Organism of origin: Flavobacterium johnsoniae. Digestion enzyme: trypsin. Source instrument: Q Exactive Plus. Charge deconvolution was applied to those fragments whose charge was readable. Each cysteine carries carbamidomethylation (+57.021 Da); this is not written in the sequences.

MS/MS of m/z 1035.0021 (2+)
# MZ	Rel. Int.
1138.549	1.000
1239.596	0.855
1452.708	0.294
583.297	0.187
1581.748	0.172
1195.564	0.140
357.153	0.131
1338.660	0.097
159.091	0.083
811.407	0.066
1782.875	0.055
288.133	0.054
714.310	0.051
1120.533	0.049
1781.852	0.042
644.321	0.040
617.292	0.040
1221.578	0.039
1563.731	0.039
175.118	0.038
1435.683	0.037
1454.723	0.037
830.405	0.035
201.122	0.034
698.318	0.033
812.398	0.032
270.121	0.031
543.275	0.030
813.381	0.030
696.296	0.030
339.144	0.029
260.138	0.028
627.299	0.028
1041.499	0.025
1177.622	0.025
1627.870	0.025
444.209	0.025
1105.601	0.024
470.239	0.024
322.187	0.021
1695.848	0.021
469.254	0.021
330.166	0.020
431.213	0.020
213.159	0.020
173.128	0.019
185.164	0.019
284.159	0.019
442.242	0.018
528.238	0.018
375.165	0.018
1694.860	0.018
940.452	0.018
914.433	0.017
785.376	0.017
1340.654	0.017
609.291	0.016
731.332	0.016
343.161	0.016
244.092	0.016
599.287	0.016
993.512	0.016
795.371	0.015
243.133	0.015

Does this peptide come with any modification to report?
No, none.

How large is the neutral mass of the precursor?
Mass (neutral) 2067.990 Da, computed as (m/z − 1.00728) × 2.

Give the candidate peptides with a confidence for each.
  WTSLENVTPTELDNFFR - 0.99

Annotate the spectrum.
159.091 (imm W) | 173.128 (SL-CO internal) | 175.118 (y1) | 201.122 (SL internal) | 243.133 (LE internal) | 244.092 (EN internal) | 260.138 (a2) | 270.121 (b2-H2O) | 288.133 (b2) | 322.187 (y2) | 330.166 (SLE internal) | 343.161 (ENV internal) | 357.153 (b3-H2O) | 375.165 (b3) | 431.213 (TSLE internal) | 444.209 (SLEN internal) | 469.254 (y3) | 470.239 (b4-H2O) | 583.297 (y4) | 599.287 (b5-H2O) | 617.292 (b5) | 698.318 (y5) | 714.310 (b6-NH3) | 731.332 (b6) | 811.407 (y6) | 812.398 (b7-H2O) | 813.381 (b7-NH3) | 830.405 (b7) | 940.452 (y7) | 1041.499 (y8) | 1120.533 (y9-H2O) | 1138.549 (y9) | 1221.578 (y10-H2O) | 1239.596 (y10) | 1338.660 (y11) | 1435.683 (y12-NH3) | 1452.708 (y12) | 1563.731 (y13-H2O) | 1581.748 (y13) | 1781.852 (y15)

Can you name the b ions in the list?
b2, b3, b5, b6 and b7.

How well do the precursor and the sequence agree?
Error -0.3 ppm vs. calculated m/z 1035.0024.